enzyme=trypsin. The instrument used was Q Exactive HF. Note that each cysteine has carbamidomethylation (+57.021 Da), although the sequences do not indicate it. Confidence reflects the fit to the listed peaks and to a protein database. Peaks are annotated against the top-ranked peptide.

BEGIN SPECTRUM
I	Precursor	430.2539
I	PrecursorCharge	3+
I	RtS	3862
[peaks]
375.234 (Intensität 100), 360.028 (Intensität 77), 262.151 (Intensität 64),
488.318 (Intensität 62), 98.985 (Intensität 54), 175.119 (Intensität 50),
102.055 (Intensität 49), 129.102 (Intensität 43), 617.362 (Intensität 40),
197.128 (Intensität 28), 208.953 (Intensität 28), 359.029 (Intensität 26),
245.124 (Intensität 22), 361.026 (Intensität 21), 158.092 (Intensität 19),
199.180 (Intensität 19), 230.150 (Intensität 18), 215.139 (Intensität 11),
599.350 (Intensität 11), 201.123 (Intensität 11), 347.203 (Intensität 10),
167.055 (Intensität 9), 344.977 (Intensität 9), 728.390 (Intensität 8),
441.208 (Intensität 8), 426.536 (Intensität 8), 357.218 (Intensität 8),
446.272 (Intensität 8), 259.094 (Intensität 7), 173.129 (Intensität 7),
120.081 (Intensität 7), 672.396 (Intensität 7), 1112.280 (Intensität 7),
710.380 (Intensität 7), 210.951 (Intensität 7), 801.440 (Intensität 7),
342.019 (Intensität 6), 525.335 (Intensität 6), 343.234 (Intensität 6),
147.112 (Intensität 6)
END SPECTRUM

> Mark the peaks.
175.119 → y1
262.151 → y2
375.234 → y3
488.318 → y4
617.362 → y5
230.150 → b2
343.234 → b3
672.396 → b6
801.440 → b7
158.092 → y1-NH3
245.124 → y2-NH3
599.350 → y5-H2O
728.390 → y6-H2O
525.335 → b5-H2O
173.129 → int. LS-CO
201.123 → int. LS
259.094 → int. EE
102.055 → immonium E

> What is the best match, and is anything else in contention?
TKLSLEELLSR
Match confidence: almost certain, 99%

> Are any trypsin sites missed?
Missed cleavages: 1; C-terminal to K2.

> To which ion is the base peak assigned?
Peak at m/z 375.234, assigned y3: the last 3 residues (LSR), charge 1+.

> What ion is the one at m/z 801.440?
The ion at m/z 801.440 is b7, corresponding to the first 7 residues (TKLSLEE), charge 1+.